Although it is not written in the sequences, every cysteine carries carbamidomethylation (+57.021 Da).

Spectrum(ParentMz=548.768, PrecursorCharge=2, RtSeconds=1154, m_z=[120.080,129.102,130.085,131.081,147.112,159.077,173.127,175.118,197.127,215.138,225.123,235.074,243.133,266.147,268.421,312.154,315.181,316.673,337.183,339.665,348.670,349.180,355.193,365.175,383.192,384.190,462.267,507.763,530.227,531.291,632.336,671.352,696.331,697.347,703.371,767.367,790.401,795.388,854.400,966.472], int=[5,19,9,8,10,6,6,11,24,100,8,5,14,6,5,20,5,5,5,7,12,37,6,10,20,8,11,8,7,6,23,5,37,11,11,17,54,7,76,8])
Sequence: EISAM[+15.9949]SISSR [0.99]
Modified residues: oxidation on M5
Chemical formula: C43H77N13O18S
Explained intensity: 78%
Protein: MIF4G domain-containing protein (ifg-1, A0A486WX07)
Protein positions: 913-922
Observed mass: 1095.521 Da
Stretches of unproven order: E1-I2, M5-S6
Assignments:
mz,ion
215.138,a2
854.400,y8
790.401,y8-CH4SO
696.331,y6
349.180,y3
632.336,y6-CH4SO
383.192,b4-H2O
312.154,b3-H2O
767.367,y7
243.133,b2
348.670,y6(2+)
175.118,y1
462.267,y4
703.371,y7-CH4SO
384.190,y7(2+)
225.123,b2-H2O
131.081,int(SA-CO)
339.665,y6-H2O(2+)
530.227,b5-H2O
159.077,int(SA)
531.291,y5-H2O
266.147,y5-H2O(2+)
316.673,y6-CH4SO(2+)
235.074,int(M[+15.9949]S)

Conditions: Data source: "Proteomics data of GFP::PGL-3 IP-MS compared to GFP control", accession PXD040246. The sample derives from Caenorhabditis elegans. Conditions of this sample: material: embryos; treatment: heat stress (26 °C); extract: GFP-Trap immunoprecipitation. Protease for the digest: trypsin. Instrument: Orbitrap Exploris 480 (fragmentation by HCD).